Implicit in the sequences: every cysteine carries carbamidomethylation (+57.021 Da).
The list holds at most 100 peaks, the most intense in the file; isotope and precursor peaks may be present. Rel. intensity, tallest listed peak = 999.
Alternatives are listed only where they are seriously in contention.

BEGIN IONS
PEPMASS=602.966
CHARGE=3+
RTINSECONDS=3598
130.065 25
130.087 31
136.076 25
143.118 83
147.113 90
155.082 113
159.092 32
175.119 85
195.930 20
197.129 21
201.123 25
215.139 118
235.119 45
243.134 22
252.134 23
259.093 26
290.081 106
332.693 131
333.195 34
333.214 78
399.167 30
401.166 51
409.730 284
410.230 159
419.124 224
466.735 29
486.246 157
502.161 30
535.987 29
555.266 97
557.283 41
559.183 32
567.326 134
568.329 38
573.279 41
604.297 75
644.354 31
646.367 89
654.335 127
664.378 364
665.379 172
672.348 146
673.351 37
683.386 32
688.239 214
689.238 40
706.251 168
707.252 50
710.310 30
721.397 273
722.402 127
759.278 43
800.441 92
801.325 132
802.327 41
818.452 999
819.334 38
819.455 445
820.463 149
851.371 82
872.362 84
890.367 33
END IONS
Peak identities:
147.113 → y1
333.214 → y3
567.326 → y5
664.378 → y6
332.693 → y6(2+)
721.397 → y7
818.452 → y8
409.730 → y8(2+)
290.081 → b2
419.124 → b3
706.251 → b5
819.334 → b6
890.367 → b7
130.087 → y1-NH3
646.367 → y6-H2O
800.441 → y8-H2O
688.239 → b5-H2O
801.325 → b6-H2O
872.362 → b7-H2O
155.082 → PG internal
197.129 → VP internal
215.139 → TI internal
235.119 → PH internal
252.134 → PGP internal
259.093 → EE internal
486.246 → PGPPH internal
573.279 → PGPPHS internal
159.092 → imm W
333.195 → y6(2+) 13C
410.230 → y8(2+) 13C
568.329 → y5 13C
665.379 → y6 13C
689.238 → b5-H2O 13C
707.252 → b5 13C
722.402 → y7 13C
802.327 → b6-H2O 13C
819.455 → y8 13C
820.463 → y8 13C2
First choice: CEEWTIAVPGPPHSVK
Reliability: 0.99
Other contenders: none close
Modifications: only the fixed ones; Molecular formula: C81H123N21O24S; Backbone bonds with an ion: 11 of 15; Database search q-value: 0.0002; Taxon: Mus musculus; Order not fixed by the main ion series: C1-E2, W4-T5, P12-H13, S14-V15

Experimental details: Sample source (organism): Mus musculus. The sample: material: soleus muscle fiber sarcoplasm, laser-microdissected; extract: tryptic digest. Enzymatic digestion was performed using trypsin. The mass spectrometer used for acquisition was Q Exactive.